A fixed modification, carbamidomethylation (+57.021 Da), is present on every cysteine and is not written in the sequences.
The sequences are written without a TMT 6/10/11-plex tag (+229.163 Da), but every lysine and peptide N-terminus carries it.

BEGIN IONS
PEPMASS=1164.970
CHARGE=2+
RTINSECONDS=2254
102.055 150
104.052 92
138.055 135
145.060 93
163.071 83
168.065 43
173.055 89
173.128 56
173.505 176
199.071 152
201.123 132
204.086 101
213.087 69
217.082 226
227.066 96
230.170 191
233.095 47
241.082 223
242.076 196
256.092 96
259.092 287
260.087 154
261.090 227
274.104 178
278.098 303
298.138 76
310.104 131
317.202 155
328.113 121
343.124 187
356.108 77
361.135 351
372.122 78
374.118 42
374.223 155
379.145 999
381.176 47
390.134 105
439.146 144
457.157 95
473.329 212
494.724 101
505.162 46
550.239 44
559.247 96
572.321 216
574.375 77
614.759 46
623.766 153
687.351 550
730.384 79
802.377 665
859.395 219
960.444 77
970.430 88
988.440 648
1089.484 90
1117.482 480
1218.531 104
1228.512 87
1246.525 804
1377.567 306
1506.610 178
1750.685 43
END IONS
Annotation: 163.071 = y2 +GS; 278.098 = y3 +N(+0.98); 379.145 = y4 +T; 317.202 = b1 +S; 374.223 = b2 +G; 572.321 = b4 +PT; 687.351 = b5 +D; 802.377 = b6 +D; 859.395 = b7 +G; 988.440 = b8 +E; 1117.482 = b9 +E; 1246.525 = b10 +E; 1377.567 = b11 +M; 1506.610 = b12 +E; 1750.685 = b14 +ED; 145.060 = y2-H2O; 260.087 = y3-H2O; 361.135 = y4-H2O; 970.430 = b8-H2O; 1228.512 = b10-H2O; 960.444 = a8; 1089.484 = a9; 1218.531 = a10; 173.055 = internal-DG; 173.128 = internal-TV-CO; 199.071 = internal-TD-H2O; 201.123 = internal-TV; 217.082 = internal-TD; 233.095 = internal-EM-CO; 241.082 = internal-EE-H2O; 256.092 = internal-TN(+0.98)G-H2O; 259.092 = internal-EE; 261.090 = internal-EM; 274.104 = internal-TN(+0.98)G; 356.108 = internal-EED-H2O; 372.122 = internal-EEM-H2O; 374.118 = internal-EED; 390.134 = internal-EEM; 505.162 = internal-MEED; 102.055 = immonium E; 104.052 = immonium M; 230.170 = intact tag
Interpretation: SGPTDDGEEEMEEDTVTN(+0.98)GS (confidence 99%)
Modifications: deamidation on N18 | Calculated mass: 2327.9274 Da | Matched intensity: 79% | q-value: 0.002 | From protein: U2 small nuclear ribonucleoprotein A' (SNRPA1, P09661) | Location: 236-255 | Taxon: Homo sapiens | Observed mass: 2327.925 Da

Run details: Sample organism: Homo sapiens. Recorded for this sample: material: pituitary tumour tissue; clinical group: non-functioning pituitary tumour; extract: TiO2 phosphopeptide enrichment; tmt channels: non-invasive/non-recurrent (126), invasive (127, 129), recurrent (130); fraction: bRPLC fraction 7. The protease used was trypsin. The spectra come from LTQ Orbitrap, and fragmentation was by HCD.